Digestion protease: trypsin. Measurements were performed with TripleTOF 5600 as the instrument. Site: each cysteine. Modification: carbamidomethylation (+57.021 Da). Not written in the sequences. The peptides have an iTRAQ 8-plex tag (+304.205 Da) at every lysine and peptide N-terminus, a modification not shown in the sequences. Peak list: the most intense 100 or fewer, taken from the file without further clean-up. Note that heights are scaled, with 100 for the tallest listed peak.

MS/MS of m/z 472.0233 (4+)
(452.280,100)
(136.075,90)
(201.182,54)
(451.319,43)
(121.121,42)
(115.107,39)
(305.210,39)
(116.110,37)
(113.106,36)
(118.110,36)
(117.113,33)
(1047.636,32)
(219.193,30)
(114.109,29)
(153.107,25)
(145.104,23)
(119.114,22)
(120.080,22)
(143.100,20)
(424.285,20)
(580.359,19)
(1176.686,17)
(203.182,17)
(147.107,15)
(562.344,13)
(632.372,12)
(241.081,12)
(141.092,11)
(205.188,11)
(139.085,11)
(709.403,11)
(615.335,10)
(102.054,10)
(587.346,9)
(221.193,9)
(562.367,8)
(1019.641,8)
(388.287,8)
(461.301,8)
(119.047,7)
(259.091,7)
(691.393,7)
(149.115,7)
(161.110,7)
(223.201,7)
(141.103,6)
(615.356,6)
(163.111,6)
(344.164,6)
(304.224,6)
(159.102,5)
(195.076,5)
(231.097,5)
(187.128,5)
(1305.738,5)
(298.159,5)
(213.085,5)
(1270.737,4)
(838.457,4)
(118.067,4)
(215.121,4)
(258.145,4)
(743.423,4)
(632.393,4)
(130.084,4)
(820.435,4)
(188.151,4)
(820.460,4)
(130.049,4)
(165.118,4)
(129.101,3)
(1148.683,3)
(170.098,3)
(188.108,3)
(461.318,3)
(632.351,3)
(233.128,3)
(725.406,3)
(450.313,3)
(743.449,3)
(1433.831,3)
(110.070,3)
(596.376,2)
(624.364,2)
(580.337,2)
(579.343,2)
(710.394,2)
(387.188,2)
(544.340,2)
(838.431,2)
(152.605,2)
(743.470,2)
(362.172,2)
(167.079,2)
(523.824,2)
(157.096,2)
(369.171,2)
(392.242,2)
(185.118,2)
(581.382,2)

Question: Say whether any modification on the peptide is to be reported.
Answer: The answer is no.

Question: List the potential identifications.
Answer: FYKEEEK
Reliability: very high

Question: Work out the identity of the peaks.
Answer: 451.319 y1 | 580.359 y2 | 709.403 y3 | 838.457 y4 | 1270.737 y5 | 1433.831 y6 | 452.280 b1 | 615.335 b2 | 1047.636 b3 | 1176.686 b4 | 1305.738 b5 | 562.344 y2-H2O | 691.393 y3-H2O | 820.435 y4-H2O | 580.337 b4-NH3²⁺ | 424.285 a1 | 587.346 a2 | 1019.641 a3 | 1148.683 a4 | 231.097 internal EE-CO | 241.081 internal EE-H2O | 259.091 internal EE | 102.054 Imm-E | 136.075 Imm-Y | 305.210 cleaved tag | 113.106 reporter ion | 114.109 reporter ion | 115.107 reporter ion | 116.110 reporter ion | 117.113 reporter ion | 118.110 reporter ion | 119.114 reporter ion | 121.121 reporter ion